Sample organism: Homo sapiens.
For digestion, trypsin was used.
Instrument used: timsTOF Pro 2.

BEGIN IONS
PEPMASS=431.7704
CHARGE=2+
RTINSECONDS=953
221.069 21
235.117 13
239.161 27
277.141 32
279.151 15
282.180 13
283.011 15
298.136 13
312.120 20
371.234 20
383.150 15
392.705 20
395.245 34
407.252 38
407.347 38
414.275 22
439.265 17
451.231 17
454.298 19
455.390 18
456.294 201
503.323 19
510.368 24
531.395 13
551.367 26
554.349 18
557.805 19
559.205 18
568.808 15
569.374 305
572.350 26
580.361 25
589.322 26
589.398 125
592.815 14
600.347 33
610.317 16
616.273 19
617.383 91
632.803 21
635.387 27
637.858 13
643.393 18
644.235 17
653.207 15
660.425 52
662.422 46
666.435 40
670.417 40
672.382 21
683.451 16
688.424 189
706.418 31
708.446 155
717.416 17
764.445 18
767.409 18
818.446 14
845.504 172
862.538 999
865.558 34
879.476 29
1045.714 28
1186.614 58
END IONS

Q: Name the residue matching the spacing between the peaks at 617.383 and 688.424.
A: Here the gap is 71.041, a match for alanine (A) with its residue mass of 71.037.

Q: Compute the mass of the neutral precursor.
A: The value is 861.526 Da, the product of (m/z − 1.00728) and 2.

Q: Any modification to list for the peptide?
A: No, none to report.

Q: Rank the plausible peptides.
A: HRLPLAR - very likely, 95%

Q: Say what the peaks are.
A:
  862.538 parent
  569.374 y5
  456.294 y4
  688.424 b6
  708.446 y6-NH3
  617.383 b5
  660.425 a6
  670.417 b6-H2O
  407.252 b3
  277.141 b2-NH3
  439.265 y4-NH3
  282.180 internal PLA